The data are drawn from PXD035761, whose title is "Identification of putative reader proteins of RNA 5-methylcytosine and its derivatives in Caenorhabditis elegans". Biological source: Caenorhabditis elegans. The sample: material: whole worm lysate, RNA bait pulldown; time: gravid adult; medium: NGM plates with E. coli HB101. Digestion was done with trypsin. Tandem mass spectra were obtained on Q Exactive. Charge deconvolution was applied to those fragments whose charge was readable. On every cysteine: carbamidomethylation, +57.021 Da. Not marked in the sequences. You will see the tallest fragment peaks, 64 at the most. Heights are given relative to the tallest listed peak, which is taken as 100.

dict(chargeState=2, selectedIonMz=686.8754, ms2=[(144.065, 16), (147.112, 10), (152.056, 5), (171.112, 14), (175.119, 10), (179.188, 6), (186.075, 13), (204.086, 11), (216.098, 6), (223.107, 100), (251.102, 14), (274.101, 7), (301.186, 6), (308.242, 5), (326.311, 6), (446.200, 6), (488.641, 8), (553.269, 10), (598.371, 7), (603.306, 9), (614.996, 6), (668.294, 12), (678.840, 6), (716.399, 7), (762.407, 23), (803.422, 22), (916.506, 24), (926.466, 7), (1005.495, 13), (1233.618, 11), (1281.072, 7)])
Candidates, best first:
- IGASQLSIQEAQK (0.99)
PTMs: none; Chemical formula: C58H101N17O21; Mass error: +0.3 ppm; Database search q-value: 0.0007; Protein: Transcription initiation factor TFIID subunit 6 (taf-6.1, Q9GZI6); Protein positions: 426-438; Species: Caenorhabditis elegans; Observed mass: 1371.736 Da
Matched peaks:
mz,ion
147.11,y1
171.11,b2
216.10,GAS internal
603.31,y5
803.42,y7
916.51,y8